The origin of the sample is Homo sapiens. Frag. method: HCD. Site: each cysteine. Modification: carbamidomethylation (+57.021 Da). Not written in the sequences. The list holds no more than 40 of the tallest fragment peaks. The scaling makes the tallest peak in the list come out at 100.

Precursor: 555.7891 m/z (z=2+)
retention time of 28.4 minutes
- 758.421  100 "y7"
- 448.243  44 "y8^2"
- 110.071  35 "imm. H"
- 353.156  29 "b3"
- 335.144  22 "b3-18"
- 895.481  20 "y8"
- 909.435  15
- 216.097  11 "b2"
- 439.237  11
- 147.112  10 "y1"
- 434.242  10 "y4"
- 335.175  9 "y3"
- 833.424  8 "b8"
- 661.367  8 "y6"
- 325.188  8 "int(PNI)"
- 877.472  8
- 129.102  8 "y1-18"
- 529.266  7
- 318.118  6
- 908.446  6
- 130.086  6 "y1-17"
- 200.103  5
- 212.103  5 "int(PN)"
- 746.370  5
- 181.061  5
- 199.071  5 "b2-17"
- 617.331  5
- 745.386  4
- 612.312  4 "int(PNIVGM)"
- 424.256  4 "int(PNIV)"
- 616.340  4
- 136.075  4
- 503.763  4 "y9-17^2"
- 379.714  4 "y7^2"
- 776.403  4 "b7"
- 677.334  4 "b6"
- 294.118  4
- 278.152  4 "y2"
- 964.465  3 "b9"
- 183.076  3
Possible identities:
#1 SQHPNIVGMK | confident, 99%
Monoisotopic mass: 1109.5652 Da
Bond coverage: 7 of 9
Protein match: 4-hydroxy-2-oxoglutarate aldolase, mitochondrial (HOGA1, Q86XE5)
Residues: 187-196
Protein's organism: Homo sapiens
Observed mass: 1109.564 Da
Residues whose order the peaks leave open: S1-Q2, N5-I6